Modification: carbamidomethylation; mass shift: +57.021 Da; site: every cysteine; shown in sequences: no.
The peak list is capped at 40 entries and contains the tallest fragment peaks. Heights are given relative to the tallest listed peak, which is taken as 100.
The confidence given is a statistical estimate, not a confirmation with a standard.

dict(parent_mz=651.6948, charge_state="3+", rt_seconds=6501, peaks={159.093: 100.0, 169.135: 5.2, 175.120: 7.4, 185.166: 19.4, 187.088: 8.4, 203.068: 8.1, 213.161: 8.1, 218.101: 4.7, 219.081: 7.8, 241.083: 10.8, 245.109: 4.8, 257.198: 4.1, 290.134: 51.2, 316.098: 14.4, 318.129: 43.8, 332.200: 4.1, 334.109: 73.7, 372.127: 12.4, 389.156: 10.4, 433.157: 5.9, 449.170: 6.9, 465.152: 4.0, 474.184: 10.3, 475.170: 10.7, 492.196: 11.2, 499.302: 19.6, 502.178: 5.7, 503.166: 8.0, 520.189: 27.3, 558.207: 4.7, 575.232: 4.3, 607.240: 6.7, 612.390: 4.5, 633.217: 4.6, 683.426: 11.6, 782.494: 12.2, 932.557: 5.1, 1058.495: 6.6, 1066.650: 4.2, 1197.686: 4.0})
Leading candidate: LVFMQHMNGIVAIPNIR
Confidence: 99%
Mods: none | Calculated mass: 1952.0488 Da | Precursor mass error: +7.0 ppm | Intensity explained: 17% | Backbone bonds with an ion: 9 of 16 | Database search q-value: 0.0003 | Observed mass: 1952.063 Da | Stretches of unproven order: L1-V2, F3-H6, N8-G9, P14-I16
Fragment ions: 175.120 y1+, 499.302 y4+, 612.390 y5+, 683.426 y6+, 782.494 y7+, 1066.650 y10+, 1197.686 y11+, 213.161 b2+, 1058.495 b9+, 185.166 a2+

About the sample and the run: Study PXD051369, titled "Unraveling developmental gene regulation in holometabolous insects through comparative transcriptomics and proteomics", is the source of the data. Taxonomy: Bombyx mori. Recorded for this sample: material: whole animal; time: egg, freshly laid (white); stage: egg. Digested with trypsin. Spectra were acquired by HCD fragmentation; the instrument was Orbitrap Exploris 480.